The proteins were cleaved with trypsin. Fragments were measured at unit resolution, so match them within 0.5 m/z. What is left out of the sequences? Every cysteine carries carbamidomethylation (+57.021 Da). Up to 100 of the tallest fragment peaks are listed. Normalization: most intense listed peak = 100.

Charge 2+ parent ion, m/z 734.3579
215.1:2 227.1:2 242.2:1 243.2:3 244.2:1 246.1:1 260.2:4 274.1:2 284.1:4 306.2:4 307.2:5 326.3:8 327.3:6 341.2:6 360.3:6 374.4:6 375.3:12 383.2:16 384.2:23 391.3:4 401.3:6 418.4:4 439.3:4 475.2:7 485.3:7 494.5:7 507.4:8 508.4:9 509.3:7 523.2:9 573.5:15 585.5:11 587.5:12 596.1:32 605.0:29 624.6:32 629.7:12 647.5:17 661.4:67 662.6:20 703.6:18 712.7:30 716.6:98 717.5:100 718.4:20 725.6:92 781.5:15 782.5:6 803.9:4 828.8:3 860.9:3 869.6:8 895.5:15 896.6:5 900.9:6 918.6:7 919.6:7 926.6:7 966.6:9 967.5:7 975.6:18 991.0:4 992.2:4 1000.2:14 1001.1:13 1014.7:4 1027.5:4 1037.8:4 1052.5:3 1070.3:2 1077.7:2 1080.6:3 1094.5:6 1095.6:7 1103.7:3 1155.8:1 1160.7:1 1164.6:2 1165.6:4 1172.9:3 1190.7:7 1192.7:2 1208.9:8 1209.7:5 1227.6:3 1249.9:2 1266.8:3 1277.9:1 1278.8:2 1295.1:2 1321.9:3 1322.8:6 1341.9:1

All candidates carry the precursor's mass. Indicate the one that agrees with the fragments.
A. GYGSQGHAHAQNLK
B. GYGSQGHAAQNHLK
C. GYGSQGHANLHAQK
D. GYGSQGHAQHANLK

(A)

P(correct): 0.99
Fragment matches: y3 374.4, b5-H2O 475.2, y4-NH3 485.3, y5 573.5, y11^2 596.1, b12^2 605.0, y12^2 624.6, b13^2 661.4, parent-H2O^2 725.6, y7 781.5, y7 iso1 782.5, b9 895.5, b9 iso1 896.6, y8 918.6, b10 966.6, b10 iso1 967.5, y9 975.6, b11 1094.5, y10 1103.7, b12 1208.9, b12 iso1 1209.7, b13 1321.9